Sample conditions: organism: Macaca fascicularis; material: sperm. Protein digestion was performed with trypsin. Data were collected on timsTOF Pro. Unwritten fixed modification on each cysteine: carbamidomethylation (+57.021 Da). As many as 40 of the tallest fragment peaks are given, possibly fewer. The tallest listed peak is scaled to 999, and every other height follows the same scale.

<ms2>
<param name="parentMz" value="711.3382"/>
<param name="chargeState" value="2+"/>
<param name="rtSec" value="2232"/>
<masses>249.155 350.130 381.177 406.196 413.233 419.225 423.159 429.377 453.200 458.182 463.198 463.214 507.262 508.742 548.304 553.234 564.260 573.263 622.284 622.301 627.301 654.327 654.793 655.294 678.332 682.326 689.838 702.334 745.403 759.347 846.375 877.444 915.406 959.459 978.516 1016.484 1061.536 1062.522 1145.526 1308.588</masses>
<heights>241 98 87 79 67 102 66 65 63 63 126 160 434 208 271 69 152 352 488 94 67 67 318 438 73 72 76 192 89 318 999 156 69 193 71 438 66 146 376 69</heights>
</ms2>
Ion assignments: 507.262 is y4; 622.301 is y5; 759.347 is y6; 846.375 is y7; 959.459 is y8; 1016.484 is y9; 508.742 is y9²⁺; 1145.526 is y10; 573.263 is y10²⁺; 1308.588 is y11; 654.793 is y11²⁺; 406.196 is b3; 463.214 is b4; 915.406 is b8; 564.260 is y10-H2O²⁺; 249.155 is a2; 702.334 is prec-H2O²⁺; 350.130 is int(YEG); 655.294 is y11²⁺ 13C
Ranked matches:
- LYEGISHDFQGR: 0.99
PTMs: none | Molecular formula: C63H92N18O20 | Precursor error: -8.2 ppm | Cleavages seen: 8 of 11 | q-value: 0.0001 | Specificity: one end was not made by the enzyme | Stretches of unproven order: F9-R12